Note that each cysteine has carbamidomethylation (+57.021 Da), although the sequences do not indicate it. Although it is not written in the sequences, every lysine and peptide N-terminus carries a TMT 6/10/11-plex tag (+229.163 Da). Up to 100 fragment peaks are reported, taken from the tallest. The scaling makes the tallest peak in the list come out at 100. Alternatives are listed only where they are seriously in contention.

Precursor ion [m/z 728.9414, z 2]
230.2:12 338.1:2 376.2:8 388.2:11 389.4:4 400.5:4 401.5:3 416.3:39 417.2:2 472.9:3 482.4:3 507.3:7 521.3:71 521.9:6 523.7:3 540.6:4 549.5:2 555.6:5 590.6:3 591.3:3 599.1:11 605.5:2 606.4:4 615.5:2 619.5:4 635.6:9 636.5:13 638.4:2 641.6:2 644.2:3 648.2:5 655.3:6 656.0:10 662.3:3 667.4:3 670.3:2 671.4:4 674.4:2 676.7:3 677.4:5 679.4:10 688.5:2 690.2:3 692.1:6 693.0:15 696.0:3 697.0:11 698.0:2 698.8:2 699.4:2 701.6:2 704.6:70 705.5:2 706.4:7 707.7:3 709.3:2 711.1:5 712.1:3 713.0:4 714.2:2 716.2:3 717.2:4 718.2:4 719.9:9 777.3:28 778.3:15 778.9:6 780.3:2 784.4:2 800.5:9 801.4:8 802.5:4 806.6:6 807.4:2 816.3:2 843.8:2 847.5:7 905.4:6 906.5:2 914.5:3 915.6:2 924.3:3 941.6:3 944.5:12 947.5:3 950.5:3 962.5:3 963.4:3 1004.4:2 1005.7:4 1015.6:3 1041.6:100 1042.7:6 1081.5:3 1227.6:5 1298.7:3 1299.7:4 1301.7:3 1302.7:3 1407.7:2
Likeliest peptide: WPPGLAVMK
Probability correct: 99%
Molecular formula: C64[13C]8H115N13[15N]2O14S; Explained intensity: 39%; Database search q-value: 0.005; Protein's organism: Homo sapiens; Neutral mass: 1455.868 Da
Peak identities: 376.2 [y(1)], 507.3 [y(2)], 606.4 [y(3)], 677.4 [y(4)], 847.5 [y(6)], 944.5 [y(7)], 1041.6 [y(8)], 521.3 [y(8)++], 416.3 [b(1)], 667.4 [b(4)], 950.5 [b(7)], 388.2 [a(1)], 719.9 [parent-H2O++], 417.2 [b(1) 13C], 1042.7 [y(8) 13C]

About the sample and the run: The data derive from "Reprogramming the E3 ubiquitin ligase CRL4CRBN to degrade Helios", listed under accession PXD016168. Sample species: Homo sapiens. Sample conditions: run type: fraction series; strain: Jurkat; material: cells; health: T-cell acute lymphoblastic leukemia cell line; time: 4 hours; tmt channels: vehicle (DMSO) x3, ALV1 1 µM, ALV2 1 µM; fraction: 6. Peptides were generated by digestion with trypsin. MS2 spectra: CID, acquired on Orbitrap Fusion Lumos. Low-resolution MS/MS; allow 0.5 m/z on fragment masses.